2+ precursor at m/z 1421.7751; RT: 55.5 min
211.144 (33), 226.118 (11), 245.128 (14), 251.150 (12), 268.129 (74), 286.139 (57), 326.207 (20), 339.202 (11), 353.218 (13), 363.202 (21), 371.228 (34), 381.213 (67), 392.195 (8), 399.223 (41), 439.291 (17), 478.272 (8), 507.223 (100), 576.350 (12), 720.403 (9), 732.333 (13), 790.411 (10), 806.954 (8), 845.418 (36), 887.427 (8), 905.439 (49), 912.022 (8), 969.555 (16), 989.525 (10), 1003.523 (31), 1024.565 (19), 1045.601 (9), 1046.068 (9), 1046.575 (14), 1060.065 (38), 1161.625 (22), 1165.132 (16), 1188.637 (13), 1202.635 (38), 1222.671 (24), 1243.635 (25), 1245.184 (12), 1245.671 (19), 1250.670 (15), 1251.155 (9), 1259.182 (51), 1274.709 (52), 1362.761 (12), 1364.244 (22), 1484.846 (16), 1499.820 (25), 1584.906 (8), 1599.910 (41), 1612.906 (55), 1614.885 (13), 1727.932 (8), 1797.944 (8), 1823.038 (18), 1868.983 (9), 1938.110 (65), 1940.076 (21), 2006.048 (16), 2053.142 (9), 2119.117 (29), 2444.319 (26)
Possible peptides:
- SPTIPFFDPQIPKLTDLENLHLPLP (confidence 0.90)
Modified residues: none
Precursor error: +1.4 ppm
Matched intensity: 65%
Backbone bonds with an ion: 10 of 24
From protein: Beta-casein (CSN2, P05814)
Species: Homo sapiens
Peak labels:
211.144 33 y2-H2O
226.118 11 int(PQ)
245.128 14 int(PF)
251.150 12 int(LH)
268.129 74 b3-H2O
286.139 57 b3
326.207 20 y3
339.202 11 int(PQI)
353.218 13 ?
363.202 21 ?
371.228 34 a4
381.213 67 b4-H2O
392.195 8 int(PFF)
399.223 41 b4
439.291 17 y4
478.272 8 ?
507.223 100 int(PFFD)
576.350 12 y5
720.403 9 ?
732.333 13 int(PFFDPQ)
790.411 10 b7
806.954 8 ?
845.418 36 ?
887.427 8 b8-H2O
905.439 49 b8
912.022 8 y16-H2O(2+)
969.555 16 y17(2+)
989.525 10 ?
1003.523 31 ?
1024.565 19 ?
1045.601 9 y9
1046.068 9 ?
1046.575 14 ?
1060.065 38 ?
1161.625 22 ?
1165.132 16 y20-H2O(2+)
1188.637 13 ?
1202.635 38 b21(2+)
1222.671 24 y21(2+)
1243.635 25 b11
1245.184 12 ?
1245.671 19 ?
1250.670 15 b22-NH3(2+)
1251.155 9 ?
1259.182 51 b22(2+)
1274.709 52 ?
1362.761 12 ?
1364.244 22 b24(2+)
1484.846 16 y13-H2O
1499.820 25 ?
1584.906 8 ?
1599.910 41 y14
1612.906 55 ?
1614.885 13 ?
1727.932 8 ?
1797.944 8 b16
1823.038 18 y16-H2O
1868.983 9 ?
1938.110 65 y17
1940.076 21 ?
2006.048 16 ?
2053.142 9 y18
2119.117 29 ?
2444.319 26 y21

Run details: Sample: Homo sapiens. Breast milk peptide extracts analysed by HPLC-high resolution MS/MS on a Q Exactive instrument; peptides matched to bovine milk proteins. Experimental condition: material: breast milk. The fragmentation method was HCD.